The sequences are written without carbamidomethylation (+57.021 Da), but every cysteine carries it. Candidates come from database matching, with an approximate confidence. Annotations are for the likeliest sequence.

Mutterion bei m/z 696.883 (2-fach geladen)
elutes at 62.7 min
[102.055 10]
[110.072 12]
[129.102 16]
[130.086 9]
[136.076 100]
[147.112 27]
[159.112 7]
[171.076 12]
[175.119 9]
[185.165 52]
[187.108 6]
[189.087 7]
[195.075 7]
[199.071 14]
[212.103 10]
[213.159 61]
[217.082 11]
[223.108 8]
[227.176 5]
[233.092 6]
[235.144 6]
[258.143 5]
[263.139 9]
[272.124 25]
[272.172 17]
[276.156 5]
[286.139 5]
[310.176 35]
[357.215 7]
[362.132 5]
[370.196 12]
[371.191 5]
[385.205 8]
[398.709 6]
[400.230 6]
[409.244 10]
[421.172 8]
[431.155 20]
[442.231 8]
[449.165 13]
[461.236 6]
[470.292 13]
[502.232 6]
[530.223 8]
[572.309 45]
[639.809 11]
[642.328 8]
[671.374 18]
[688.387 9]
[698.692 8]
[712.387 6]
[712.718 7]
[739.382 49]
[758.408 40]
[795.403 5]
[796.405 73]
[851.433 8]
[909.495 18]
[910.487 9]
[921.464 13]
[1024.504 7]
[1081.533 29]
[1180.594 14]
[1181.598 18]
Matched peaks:
- 175.119: y1 +R
- 272.172: y2 +P
- 400.230: y3 +Q
- 642.328: y6 +GGQ
- 739.382: y7 +P
- 370.196: y7^2+
- 796.405: y8 +G
- 398.709: y8^2+
- 909.495: y9 +L
- 1024.504: y10 +D
- 1081.533: y11 +G
- 1180.594: y12 +V
- 213.159: b2 +LV
- 185.165: a2
- 212.103: internal GPG
- 272.124: internal VGD
- 286.139: internal GDL
- 371.191: internal VVGD
- 385.205: internal VGDL
- 1181.598: y12 M+1
Proposed peptide: LVVGDLGPGGQQPR
Chance of being right: 99%
Matched intensity: 42%
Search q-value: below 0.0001
Protein's organism: Mus musculus
Residues the ladder does not order: L1-V2, G9-Q11

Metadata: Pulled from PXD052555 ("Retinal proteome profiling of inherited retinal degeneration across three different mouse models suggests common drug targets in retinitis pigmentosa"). The sample comes from Mus musculus. Sample details: material: retina; genotype: wild type; health: healthy; time: postnatal day 38; setting: dark rearing to postnatal day 28, then cyclic light rearing for 9 days; sex: male. Proteins were digested with trypsin. Acquired on Q Exactive with HCD.